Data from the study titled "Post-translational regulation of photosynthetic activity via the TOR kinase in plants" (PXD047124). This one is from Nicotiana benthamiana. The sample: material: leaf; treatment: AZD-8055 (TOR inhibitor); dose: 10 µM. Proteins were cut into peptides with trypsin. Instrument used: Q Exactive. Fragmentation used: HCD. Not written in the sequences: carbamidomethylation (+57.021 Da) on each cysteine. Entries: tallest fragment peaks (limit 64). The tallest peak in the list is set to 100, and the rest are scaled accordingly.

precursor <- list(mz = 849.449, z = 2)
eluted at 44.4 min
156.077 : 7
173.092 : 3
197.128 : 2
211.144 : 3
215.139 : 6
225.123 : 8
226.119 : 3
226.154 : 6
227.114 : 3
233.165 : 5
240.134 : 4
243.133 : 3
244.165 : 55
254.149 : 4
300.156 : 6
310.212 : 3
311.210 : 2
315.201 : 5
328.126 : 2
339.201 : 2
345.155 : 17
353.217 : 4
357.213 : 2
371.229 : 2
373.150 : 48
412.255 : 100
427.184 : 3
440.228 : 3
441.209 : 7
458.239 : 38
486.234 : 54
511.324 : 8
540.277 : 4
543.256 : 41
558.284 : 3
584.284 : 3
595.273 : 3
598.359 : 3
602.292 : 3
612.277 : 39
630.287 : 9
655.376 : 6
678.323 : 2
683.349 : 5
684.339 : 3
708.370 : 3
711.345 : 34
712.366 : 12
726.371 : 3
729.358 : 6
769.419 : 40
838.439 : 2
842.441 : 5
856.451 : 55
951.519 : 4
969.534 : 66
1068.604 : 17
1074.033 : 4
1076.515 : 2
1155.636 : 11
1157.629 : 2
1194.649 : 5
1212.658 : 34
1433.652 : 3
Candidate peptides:
1) [Gln->pyro-Glu]-QNFIGSVLSGGGSVPAPK	99%
Elemental formula: C76H120N20O24
Calculated mass: 1696.8784 Da
Bond coverage: 13 of 17
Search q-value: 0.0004
Neutral mass: 1696.883 Da
Stretches of unproven order: Q1-F3, P17-K18
What each peak is: 244.165 y2 +PK, 315.201 y3 +A, 412.255 y4 +P, 511.324 y5 +V, 598.359 y6 +S, 655.376 y7 +G, 769.419 y9 +GG, 856.451 y10 +S, 969.534 y11 +L, 1068.604 y12 +V, 1155.636 y13 +S, 1212.658 y14 +G, 373.150 b3 +[Gln->pyro-Glu]-QNF, 486.234 b4 +I, 543.256 b5 +G, 630.287 b6 +S, 729.358 b7 +V, 842.441 b8 +L, 226.154 y2-H2O, 838.439 y10-H2O, 951.519 y11-H2O, 1194.649 y14-H2O, 612.277 b6-H2O, 711.345 b7-H2O, 345.155 a3, 458.239 a4, 602.292 a6, 197.128 internal VP, 357.213 internal IGSV